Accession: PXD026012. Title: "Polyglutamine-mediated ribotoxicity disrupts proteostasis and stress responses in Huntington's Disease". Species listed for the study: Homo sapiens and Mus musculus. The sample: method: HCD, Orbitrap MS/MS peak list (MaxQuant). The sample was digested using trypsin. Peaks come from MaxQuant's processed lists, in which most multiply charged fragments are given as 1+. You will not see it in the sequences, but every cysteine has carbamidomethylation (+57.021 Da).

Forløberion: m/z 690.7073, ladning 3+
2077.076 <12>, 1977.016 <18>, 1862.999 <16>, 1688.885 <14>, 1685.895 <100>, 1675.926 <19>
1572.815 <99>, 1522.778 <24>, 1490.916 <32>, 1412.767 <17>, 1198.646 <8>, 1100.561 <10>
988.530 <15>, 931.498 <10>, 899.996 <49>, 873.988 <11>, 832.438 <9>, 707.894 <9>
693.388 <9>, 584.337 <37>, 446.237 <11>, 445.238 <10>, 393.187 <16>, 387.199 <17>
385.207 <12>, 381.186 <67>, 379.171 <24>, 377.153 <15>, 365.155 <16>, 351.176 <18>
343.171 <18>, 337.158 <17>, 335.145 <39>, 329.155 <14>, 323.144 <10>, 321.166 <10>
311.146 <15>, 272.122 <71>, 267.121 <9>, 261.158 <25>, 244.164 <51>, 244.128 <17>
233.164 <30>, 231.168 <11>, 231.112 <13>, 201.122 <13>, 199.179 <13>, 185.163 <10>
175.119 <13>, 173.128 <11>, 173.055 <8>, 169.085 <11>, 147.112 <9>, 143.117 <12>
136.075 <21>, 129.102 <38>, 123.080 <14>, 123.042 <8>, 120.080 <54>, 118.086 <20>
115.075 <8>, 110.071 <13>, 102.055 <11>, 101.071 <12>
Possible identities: {"DGVILCTLMNKLQPGSVPK": "99%"}
Chemical formula: C90H156N24O27S2; Monoisotopic mass: 2069.1013 Da; Precursor error: -0.6 ppm; Matched intensity: 37%; Backbone bonds with an ion: 8 of 18; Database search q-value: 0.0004; Source protein: Calponin-2 (Cnn2, Q08093); Protein positions: 56-74; Organism: Mus musculus; Observed mass: 2069.100 Da; Order not fixed by the main ion series: D1-G2, C6-L8, M9-Q13, P14-V17
Annotation: Q immonium (101.071); y1-18 (129.102); y1 (147.112); b2 (173.055); a3 (244.128); y2 (244.164); b3 (272.122); b4 (385.207); y6 (584.337); y16(2+) (899.996); y11 (1198.646); y14 (1572.815); y15 (1685.895)